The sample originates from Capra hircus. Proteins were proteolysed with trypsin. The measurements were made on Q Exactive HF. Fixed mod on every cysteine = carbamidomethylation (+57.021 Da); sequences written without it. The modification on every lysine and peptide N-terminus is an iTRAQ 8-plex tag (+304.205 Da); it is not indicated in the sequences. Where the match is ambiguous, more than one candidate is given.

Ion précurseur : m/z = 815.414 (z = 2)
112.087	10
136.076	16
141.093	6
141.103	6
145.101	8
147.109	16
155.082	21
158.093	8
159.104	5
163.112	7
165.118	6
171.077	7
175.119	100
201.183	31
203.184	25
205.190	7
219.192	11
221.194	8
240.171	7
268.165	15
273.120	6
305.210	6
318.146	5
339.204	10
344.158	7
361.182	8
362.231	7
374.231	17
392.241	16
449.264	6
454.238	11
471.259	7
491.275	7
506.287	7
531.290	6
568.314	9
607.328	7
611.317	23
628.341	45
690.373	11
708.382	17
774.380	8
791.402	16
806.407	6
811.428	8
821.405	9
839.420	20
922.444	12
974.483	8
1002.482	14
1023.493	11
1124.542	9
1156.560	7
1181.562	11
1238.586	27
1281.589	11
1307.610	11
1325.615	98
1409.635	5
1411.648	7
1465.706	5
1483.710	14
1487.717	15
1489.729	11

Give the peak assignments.
175.119 y1 | 628.341 y6 | 1238.586 y12 | 611.317 y6-NH3 | 155.082 int. PG | 839.420 b6 | 708.382 b5 | 791.402 y7 | 392.241 b1 | 136.076 Imm-Y | 268.165 int. PGI | 1002.482 b7 | 922.444 y8 | 1023.493 y9 | 1181.562 y11 | 690.373 b5-H2O | 112.087 Imm-R-NH3 | 339.204 int. PGIA | 821.405 b6-H2O | 1124.542 y10 | 361.182 y3 | 811.428 a6 | 158.093 y1-NH3 | 774.380 y7-NH3 | 607.328 b4 | 506.287 b3 | 1156.560 b9 | 344.158 y3-NH3 | 305.210 cleaved tag | 531.290 y5 | 273.120 y2-NH3 | 806.407 prec-H2O^2+ | 449.264 b2 | 318.146 int. YPG

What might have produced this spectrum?
SGGTTMYPGIADR (prob. 99%)

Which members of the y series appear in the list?
y1, y3, y5, y6, y7, y8, y9, y10, y11 and y12.

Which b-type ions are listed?
b1, b2, b3, b4, b5, b6, b7 and b9.